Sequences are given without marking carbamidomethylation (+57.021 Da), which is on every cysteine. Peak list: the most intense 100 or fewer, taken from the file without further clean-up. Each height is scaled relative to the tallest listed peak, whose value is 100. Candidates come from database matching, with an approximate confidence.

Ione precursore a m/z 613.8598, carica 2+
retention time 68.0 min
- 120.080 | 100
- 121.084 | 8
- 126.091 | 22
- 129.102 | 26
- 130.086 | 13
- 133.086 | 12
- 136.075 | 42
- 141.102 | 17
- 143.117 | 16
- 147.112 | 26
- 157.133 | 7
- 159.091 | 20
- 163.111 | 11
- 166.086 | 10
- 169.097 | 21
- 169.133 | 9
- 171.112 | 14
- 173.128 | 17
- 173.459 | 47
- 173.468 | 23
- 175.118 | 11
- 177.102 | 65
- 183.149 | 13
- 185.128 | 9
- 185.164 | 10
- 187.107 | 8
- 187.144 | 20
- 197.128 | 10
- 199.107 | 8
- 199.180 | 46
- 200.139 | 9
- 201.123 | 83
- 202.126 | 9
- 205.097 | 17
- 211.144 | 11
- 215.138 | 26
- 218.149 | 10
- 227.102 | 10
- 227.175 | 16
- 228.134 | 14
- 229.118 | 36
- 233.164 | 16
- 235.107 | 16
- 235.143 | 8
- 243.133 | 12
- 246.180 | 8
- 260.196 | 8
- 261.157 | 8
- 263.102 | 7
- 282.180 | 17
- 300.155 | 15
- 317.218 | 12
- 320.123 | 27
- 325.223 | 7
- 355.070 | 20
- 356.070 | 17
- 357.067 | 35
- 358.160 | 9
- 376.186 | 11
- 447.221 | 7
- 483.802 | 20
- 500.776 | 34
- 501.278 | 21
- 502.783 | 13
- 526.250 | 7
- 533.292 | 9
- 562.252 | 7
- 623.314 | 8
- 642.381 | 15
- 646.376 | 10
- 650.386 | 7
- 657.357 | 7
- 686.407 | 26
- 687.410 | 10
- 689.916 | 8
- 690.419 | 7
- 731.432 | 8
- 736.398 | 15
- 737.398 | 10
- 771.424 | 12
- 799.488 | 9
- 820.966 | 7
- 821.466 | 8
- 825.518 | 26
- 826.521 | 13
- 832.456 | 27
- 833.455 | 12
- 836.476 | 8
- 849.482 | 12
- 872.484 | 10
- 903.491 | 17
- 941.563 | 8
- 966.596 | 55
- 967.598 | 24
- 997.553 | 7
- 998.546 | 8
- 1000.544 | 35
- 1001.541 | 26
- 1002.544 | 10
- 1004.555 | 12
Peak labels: 147.11 y1, 260.20 y2, 317.22 y3, 533.29 y5, 646.38 y6, 832.46 y7, 903.49 y8, 1000.54 y9, 500.78 y9(2+), 227.18 b2, 129.10 y1-H2O, 130.09 y1-NH3, 199.18 a2, 159.09 imm W, 501.28 y9(2+) iso1, 833.46 y7 iso1, 1001.54 y9 iso1, 1002.54 y9 iso2
Possible peptides:
#1 IIPAWLTDGLK, probability 99%
Modifications: none; Chemical formula: C59H95N13O15; Monoisotopic mass: 1225.7071 Da; Precursor mass error: -1.6 ppm; Bonds covered: 8 of 10; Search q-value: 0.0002; Neutral mass: 1225.705 Da; Stretches of unproven order: T7-D8

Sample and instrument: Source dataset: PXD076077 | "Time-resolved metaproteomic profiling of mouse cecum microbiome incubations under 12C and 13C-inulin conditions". Proteins were cut into peptides with trypsin. Recorded with HCD fragmentation (instrument: Orbitrap Fusion).